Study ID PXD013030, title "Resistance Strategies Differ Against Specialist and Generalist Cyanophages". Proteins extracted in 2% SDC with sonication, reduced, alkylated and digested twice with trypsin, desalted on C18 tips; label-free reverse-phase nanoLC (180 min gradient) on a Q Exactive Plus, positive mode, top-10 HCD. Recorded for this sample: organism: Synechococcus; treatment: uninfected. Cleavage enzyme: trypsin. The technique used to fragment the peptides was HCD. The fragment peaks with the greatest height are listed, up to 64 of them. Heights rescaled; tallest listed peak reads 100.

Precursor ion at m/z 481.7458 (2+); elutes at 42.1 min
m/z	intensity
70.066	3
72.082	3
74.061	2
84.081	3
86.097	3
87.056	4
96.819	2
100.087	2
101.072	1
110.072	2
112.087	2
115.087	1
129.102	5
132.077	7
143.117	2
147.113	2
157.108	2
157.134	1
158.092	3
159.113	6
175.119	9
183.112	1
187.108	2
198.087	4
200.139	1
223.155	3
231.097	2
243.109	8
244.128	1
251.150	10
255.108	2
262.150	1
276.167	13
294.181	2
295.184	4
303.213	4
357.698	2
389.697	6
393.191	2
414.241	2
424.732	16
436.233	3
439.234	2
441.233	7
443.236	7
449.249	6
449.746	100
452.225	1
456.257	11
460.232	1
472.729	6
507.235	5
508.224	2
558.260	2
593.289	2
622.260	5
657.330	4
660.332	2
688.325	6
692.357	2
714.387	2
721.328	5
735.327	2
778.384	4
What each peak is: 175.119 = y1; 507.235 = y4; 622.260 = y5; 456.257 = b4; 157.108 = y1-H2O; 158.092 = y1-NH3; 443.236 = y4-CH4SO; 558.260 = y5-CH4SO; 439.234 = b4-NH3; 449.746 = prec-CH4SO^2+; 86.097 = immonium L/I; 101.072 = immonium Q; 112.087 = immonium R-NH3
Sequence: RALDQGM(ox)R
Reliability: fairly confident, 90%
Modifications: oxidation on M7
Monoisotopic mass: 961.4763 Da
Precursor error: +0.7 ppm
Share of listed intensity explained: 44%